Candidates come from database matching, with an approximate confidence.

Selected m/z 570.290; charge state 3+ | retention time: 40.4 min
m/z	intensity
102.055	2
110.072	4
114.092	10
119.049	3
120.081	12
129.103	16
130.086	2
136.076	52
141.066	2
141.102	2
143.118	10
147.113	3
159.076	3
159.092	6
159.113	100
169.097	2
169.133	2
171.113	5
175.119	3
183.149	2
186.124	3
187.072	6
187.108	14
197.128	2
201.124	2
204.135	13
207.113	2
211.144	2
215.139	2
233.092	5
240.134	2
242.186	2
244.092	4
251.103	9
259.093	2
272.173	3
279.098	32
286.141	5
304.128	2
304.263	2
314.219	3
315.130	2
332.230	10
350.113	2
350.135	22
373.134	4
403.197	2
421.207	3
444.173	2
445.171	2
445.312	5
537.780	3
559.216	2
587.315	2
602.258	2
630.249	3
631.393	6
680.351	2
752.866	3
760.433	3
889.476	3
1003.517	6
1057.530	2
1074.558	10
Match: SVYDAVANEEWLKGK (confidence 0.98)
Modified residues: none
Elemental formula: C77H117N19O25
Monoisotopic mass: 1707.8468 Da
Matched intensity: 84%
Backbone bonds with an ion: 12 of 14
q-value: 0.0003
Measured neutral mass: 1707.848 Da
Residues the ladder does not order: S1-V2, D4-A5
Labelled peaks: 147.11 y(1) | 204.14 y(2) | 332.23 y(3) | 445.31 y(4) | 631.39 y(5) | 760.43 y(6) | 889.48 y(7) | 1003.52 y(8) | 1074.56 y(9) | 537.78 y(9)²⁺ | 587.32 y(10)²⁺ | 680.35 y(12)²⁺ | 187.11 b(2) | 129.10 y(1)-H2O | 130.09 y(1)-NH3 | 186.12 y(2)-H2O | 314.22 y(3)-H2O | 1057.53 y(9)-NH3 | 752.87 y(13)-H2O²⁺ | 169.10 b(2)-H2O | 159.11 a(2) | 143.12 internal AV-CO | 159.08 internal DA-CO | 171.11 internal AV | 187.07 internal DA | 242.19 internal LK | 244.09 internal NE | 251.10 internal YD-CO | 259.09 internal EE | 279.10 internal YD | 286.14 internal DAV | 315.13 internal ANE | 350.14 internal YDA | 373.13 internal NEE | 444.17 internal ANEE | 445.17 internal EEW | 559.22 internal NEEW | 102.06 imm(E) | 136.08 imm(Y) | 159.09 imm(W)

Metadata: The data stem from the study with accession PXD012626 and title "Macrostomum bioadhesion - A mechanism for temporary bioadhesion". The sample was prepared from Macrostomum lignano. The protein sample was treated with trypsin for digestion. Acquired on Q Exactive with HCD.